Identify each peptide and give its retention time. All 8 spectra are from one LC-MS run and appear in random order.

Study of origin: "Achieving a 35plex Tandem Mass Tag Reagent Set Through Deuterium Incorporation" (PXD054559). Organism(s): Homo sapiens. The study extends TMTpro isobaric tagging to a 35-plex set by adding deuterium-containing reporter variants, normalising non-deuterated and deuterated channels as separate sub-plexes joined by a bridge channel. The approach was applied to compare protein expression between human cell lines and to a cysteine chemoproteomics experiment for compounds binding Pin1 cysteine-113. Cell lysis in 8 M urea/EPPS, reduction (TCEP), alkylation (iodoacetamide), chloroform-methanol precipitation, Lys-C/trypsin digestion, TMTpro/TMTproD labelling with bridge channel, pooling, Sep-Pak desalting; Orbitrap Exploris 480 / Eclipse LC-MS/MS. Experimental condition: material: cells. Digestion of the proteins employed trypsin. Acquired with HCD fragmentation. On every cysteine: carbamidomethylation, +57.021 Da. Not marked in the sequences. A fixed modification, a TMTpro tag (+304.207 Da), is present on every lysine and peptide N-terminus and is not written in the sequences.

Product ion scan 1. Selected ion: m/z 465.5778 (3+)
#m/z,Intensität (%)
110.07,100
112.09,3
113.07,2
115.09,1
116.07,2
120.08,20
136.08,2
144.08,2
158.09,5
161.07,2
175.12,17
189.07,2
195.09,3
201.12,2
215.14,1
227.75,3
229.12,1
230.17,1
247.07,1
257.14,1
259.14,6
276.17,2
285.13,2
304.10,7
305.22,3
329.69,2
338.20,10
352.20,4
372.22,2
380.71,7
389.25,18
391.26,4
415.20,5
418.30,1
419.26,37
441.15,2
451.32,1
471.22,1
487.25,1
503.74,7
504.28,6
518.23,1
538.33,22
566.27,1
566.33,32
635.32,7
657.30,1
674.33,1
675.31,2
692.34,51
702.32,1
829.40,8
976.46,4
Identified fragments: [(110.07, "imm H"), (112.09, "imm R-NH3"), (120.08, "imm F"), (158.09, "y1-NH3"), (161.07, "int GM-CO"), (175.12, "y1"), (189.07, "int GM"), (195.09, "int HG"), (201.12, "int DL-CO"), (215.14, "int LT"), (229.12, "int DL"), (247.07, "int MD"), (257.14, "int FH-CO"), (259.14, "y2-NH3"), (276.17, "y2"), (285.13, "int FH"), (304.10, "int GMD"), (305.22, "whole tag"), (352.20, "b3 2+"), (372.22, "y3-NH3"), (380.71, "b4 2+"), (389.25, "y3"), (391.26, "a1"), (415.20, "y7 2+"), (419.26, "b1"), (441.15, "int HGMD"), (487.25, "y4-NH3"), (503.74, "b6 2+"), (504.28, "y4"), (538.33, "a2"), (566.33, "b2"), (635.32, "y5"), (674.33, "y6-H2O"), (675.31, "y6-NH3"), (692.34, "y6"), (829.40, "y7"), (976.46, "y8")]
Sequences that fit:
#1 NFHGMDLTR, 99%
Elution time: 27.7 minutes

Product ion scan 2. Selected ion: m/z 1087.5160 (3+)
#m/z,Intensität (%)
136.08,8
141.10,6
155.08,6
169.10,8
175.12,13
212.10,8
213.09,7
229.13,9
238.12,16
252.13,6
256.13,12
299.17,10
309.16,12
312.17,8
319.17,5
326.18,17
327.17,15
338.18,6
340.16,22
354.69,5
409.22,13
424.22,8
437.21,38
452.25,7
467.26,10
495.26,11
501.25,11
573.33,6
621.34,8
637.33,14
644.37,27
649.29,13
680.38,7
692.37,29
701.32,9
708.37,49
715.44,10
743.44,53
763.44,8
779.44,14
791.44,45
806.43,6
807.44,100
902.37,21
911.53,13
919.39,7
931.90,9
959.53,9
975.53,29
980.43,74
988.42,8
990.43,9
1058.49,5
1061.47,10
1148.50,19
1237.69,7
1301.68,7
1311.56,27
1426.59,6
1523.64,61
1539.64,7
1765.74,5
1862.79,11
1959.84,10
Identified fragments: [(136.08, "imm Y"), (141.10, "int PA-CO"), (155.08, "int PG"), (169.10, "int PA"), (175.12, "y1"), (212.10, "int PGG"), (213.09, "int PD"), (238.12, "int PTG-H2O"), (252.13, "int PPG"), (256.13, "int PTG"), (299.17, "int QAV"), (309.16, "int PPGG"), (327.17, "int APTG"), (338.18, "y2"), (340.16, "int PGGQ"), (424.22, "int PAPTG"), (437.21, "int PPGGQ"), (452.25, "b1"), (495.26, "int PAPTGA"), (501.25, "y3"), (573.33, "b3-CH4SO"), (637.33, "b3"), (644.37, "b4-CH4SO"), (680.38, "a4"), (701.32, "y5"), (708.37, "b4"), (743.44, "b5-CH4SO"), (779.44, "a5"), (807.44, "b5"), (902.37, "y6-NH3"), (911.53, "b7-CH4SO"), (919.39, "y6"), (931.90, "y16 2+"), (975.53, "b7"), (980.43, "y17 2+"), (990.43, "y7"), (1061.47, "y8"), (1148.50, "y9"), (1237.69, "b11-CH4SO"), (1301.68, "b11"), (1311.56, "y10"), (1426.59, "y11"), (1523.64, "y12"), (1765.74, "y15"), (1862.79, "y16"), (1959.84, "y17")]
Sequences that fit:
#1 M(ox)GQAVPAPTGAPPGGQPDYSAAW(diox)AEYYR, 90%
Elution time: 70.6 minutes

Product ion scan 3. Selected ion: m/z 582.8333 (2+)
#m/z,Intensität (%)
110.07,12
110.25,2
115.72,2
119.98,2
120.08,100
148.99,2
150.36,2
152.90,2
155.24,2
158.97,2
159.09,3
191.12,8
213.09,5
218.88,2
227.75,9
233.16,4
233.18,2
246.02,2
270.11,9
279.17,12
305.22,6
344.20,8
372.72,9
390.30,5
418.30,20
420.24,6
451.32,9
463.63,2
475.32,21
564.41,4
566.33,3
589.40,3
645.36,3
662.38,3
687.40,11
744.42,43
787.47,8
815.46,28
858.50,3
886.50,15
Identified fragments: [(120.08, "imm F"), (213.09, "int PD"), (270.11, "int GPD"), (279.17, "y2"), (305.22, "whole tag"), (390.30, "a1"), (418.30, "b1"), (475.32, "b2"), (687.40, "b4"), (744.42, "b5"), (787.47, "a6"), (815.46, "b6"), (858.50, "a7"), (886.50, "b7")]
Sequences that fit:
#1 LGPDGAAFL, 99%
Elution time: 78.0 minutes

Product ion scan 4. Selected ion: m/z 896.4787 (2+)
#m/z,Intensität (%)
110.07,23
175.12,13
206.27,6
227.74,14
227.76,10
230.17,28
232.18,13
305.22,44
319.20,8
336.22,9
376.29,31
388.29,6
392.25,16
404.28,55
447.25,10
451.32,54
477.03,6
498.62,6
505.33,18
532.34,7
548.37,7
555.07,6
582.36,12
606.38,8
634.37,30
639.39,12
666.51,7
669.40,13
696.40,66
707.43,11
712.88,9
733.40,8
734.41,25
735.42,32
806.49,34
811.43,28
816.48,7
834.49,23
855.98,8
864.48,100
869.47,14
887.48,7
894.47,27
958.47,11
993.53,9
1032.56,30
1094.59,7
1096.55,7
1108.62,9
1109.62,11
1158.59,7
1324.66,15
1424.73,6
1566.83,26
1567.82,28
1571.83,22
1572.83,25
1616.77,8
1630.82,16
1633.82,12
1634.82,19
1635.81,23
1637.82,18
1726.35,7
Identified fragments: [(305.22, "whole tag"), (376.29, "a1"), (404.28, "b1"), (451.32, "y1"), (505.33, "b2"), (582.36, "y2"), (606.38, "a3"), (634.37, "b3"), (639.39, "y3"), (696.40, "y4"), (707.43, "a4"), (735.42, "b4"), (806.49, "a5"), (811.43, "y5"), (816.48, "b5-H2O"), (834.49, "b5"), (864.48, "precursor-CH4SO 2+"), (887.48, "precursor-H2O 2+"), (894.47, "y6-CH4SO"), (958.47, "y6"), (993.53, "y7-CH4SO"), (1032.56, "b7-CH4SO"), (1094.59, "y8-CH4SO"), (1096.55, "b7"), (1158.59, "y8")]
Sequences that fit:
#1 VTETVM(ox)N(deam)GGMK, 99%
Elution time: 32.4 minutes

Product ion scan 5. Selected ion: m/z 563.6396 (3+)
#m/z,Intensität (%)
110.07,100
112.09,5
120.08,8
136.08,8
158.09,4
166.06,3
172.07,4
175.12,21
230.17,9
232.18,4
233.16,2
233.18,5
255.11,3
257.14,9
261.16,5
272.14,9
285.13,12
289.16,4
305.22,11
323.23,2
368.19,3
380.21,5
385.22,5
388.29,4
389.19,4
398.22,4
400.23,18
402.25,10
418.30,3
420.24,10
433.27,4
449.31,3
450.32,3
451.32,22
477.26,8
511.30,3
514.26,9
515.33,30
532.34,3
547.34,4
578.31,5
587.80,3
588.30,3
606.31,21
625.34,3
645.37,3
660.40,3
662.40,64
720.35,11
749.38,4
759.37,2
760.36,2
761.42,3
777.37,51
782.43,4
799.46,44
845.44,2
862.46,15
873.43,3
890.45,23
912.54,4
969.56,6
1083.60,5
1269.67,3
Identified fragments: [(110.07, "imm H"), (112.09, "imm R-NH3"), (120.08, "imm F"), (158.09, "y1-NH3"), (172.07, "int NG"), (175.12, "y1"), (233.16, "int FL-CO"), (257.14, "int HF-CO"), (261.16, "int FL"), (272.14, "y2-NH3"), (285.13, "int HF"), (289.16, "y2"), (305.22, "whole tag"), (385.22, "y3-NH3"), (398.22, "int IHF"), (400.23, "y6 2+"), (402.25, "y3"), (420.24, "b1"), (477.26, "b2"), (511.30, "int IHFL"), (514.26, "b7 2+"), (515.33, "y4"), (578.31, "a3"), (587.80, "b8 2+"), (588.30, "b3-H2O"), (606.31, "b3"), (645.37, "y5-NH3"), (662.40, "y5"), (720.35, "b4"), (749.38, "b11-NH3 2+"), (759.37, "b5-H2O"), (777.37, "b5"), (782.43, "y6-NH3"), (799.46, "y6"), (862.46, "a6"), (873.43, "b6-NH3"), (890.45, "b6"), (912.54, "y7"), (969.56, "y8"), (1083.60, "y9"), (1269.67, "y11")]
Sequences that fit:
#1 N(deam)GENGIHFLLNR, 99%
Elution time: 49.7 minutes

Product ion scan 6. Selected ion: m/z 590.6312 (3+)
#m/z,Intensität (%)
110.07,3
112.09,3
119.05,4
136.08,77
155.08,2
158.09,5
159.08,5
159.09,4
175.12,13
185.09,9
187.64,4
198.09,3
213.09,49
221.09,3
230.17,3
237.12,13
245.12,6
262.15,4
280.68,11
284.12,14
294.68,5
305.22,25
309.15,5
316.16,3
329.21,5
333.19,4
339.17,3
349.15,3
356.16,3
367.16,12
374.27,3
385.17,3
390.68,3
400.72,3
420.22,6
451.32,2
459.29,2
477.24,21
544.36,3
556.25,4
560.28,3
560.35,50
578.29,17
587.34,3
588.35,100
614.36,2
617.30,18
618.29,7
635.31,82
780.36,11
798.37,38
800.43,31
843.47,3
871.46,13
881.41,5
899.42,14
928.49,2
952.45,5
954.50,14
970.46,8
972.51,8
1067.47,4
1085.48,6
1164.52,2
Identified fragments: [(112.09, "imm R-NH3"), (136.08, "imm Y"), (158.09, "y1-NH3"), (159.08, "int GT"), (159.09, "imm W"), (175.12, "y1"), (185.09, "int PD-CO"), (213.09, "int PD"), (221.09, "int YG"), (245.12, "y2-NH3"), (262.15, "y2"), (284.12, "int PDA"), (305.22, "whole tag"), (309.15, "y7-H2O 2+"), (316.16, "y3-NH3"), (333.19, "y3"), (374.27, "a1"), (385.17, "int PDAT"), (390.68, "y8-H2O 2+"), (420.22, "y4"), (477.24, "y5"), (560.28, "y6-H2O"), (560.35, "a2"), (578.29, "y6"), (588.35, "b2"), (617.30, "y7-H2O"), (635.31, "y7"), (780.36, "y8-H2O"), (798.37, "y8"), (800.43, "b4"), (843.47, "a5"), (871.46, "b5"), (881.41, "y9-H2O"), (899.42, "y9"), (952.45, "y10-H2O"), (954.50, "b6-H2O"), (970.46, "y10"), (972.51, "b6"), (1067.47, "y11-H2O"), (1085.48, "y11"), (1164.52, "y12-H2O")]
Sequences that fit:
#1 PWPDATYGTGSASR, 99%
Elution time: 38.2 minutes

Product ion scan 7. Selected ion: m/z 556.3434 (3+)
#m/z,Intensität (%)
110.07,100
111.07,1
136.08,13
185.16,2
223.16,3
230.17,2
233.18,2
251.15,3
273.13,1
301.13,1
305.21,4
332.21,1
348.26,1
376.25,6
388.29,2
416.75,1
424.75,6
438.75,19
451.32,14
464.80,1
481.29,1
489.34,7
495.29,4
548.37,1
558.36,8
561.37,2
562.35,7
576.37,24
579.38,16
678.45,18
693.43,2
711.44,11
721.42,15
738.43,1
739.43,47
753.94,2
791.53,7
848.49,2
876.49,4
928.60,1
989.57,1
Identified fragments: [(110.07, "imm H"), (136.08, "imm Y"), (223.16, "int HL-CO"), (251.15, "int HL"), (273.13, "int YH-CO"), (301.13, "int YH"), (305.21, "whole tag"), (348.26, "a1"), (376.25, "b1"), (438.75, "b5 2+"), (451.32, "y1"), (464.80, "y5 2+"), (489.34, "b2"), (495.29, "b6 2+"), (548.37, "a3"), (558.36, "b3-H2O"), (561.37, "y2-H2O"), (562.35, "y2-NH3"), (576.37, "b3"), (579.38, "y2"), (678.45, "y3"), (711.44, "a4"), (721.42, "b4-H2O"), (739.43, "b4"), (791.53, "y4"), (848.49, "a5"), (876.49, "b5"), (928.60, "y5"), (989.57, "b6")]
Sequences that fit:
#1 AISYHLVQK, 99%
Elution time: 41.8 minutes

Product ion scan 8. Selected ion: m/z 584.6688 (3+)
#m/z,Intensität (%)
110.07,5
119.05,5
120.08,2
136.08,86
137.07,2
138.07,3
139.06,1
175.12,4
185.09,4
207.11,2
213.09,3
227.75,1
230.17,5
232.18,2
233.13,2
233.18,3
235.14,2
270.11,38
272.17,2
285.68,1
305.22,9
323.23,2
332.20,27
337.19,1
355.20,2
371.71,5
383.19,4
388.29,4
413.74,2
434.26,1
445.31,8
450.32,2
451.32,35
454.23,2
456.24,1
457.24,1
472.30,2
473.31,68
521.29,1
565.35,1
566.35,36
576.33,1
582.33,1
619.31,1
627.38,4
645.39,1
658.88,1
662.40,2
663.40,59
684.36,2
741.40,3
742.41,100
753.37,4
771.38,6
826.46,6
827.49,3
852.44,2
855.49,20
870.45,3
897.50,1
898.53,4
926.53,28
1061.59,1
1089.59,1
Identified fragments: [(136.08, "imm Y"), (185.09, "int PD-CO"), (213.09, "int PD"), (270.11, "int PGD"), (305.22, "whole tag"), (332.20, "y3 2+"), (383.19, "int PGDL"), (413.74, "y4 2+"), (445.31, "a2"), (451.32, "y1"), (454.23, "int PGDLA"), (473.31, "b2"), (566.35, "y2"), (627.38, "b4"), (645.39, "y3-H2O"), (663.40, "y3"), (742.41, "b5"), (826.46, "y4"), (855.49, "b6"), (897.50, "y5"), (898.53, "a7"), (926.53, "b7"), (1061.59, "a8"), (1089.59, "b8")]
Sequences that fit:
#1 PAPGDLAYPDK, 99%
Elution time: 44.0 minutes